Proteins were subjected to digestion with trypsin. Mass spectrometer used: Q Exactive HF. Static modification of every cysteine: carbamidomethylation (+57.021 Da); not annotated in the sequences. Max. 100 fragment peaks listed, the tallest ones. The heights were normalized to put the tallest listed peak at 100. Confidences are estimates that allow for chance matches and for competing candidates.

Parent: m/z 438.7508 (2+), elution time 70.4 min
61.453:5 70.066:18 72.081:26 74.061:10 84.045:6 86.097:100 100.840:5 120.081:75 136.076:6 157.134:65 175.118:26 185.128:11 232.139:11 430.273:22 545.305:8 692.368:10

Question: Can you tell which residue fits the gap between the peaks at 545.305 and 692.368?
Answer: Observed 147.063, residue mass 147.068, matched to phenylalanine (F).

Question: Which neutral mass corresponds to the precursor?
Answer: With 1.00728 as the proton mass, (m/z − 1.00728) × 2 = 875.487 Da.

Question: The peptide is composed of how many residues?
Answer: Peptide length = 8 residues.

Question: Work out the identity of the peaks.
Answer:
175.118 y1
430.273 y4
545.305 y5
692.368 y6
185.128 b2
157.134 a2
86.097 L/I immonium
120.081 F immonium

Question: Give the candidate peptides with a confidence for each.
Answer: ALFDIAAR
Chance of being right: 98%
Other contenders: n/a

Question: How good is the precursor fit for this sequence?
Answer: +0.6 ppm, based on a calculated m/z of 438.7505.

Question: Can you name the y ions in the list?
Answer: y1, y4, y5 and y6.

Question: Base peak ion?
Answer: m/z 86.097 is assigned as L/I immonium, that is, the immonium ion of leucine or isoleucine.

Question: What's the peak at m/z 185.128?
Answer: For m/z 185.128, the assignment is b2: the first 2 residues (AL), charge 1+.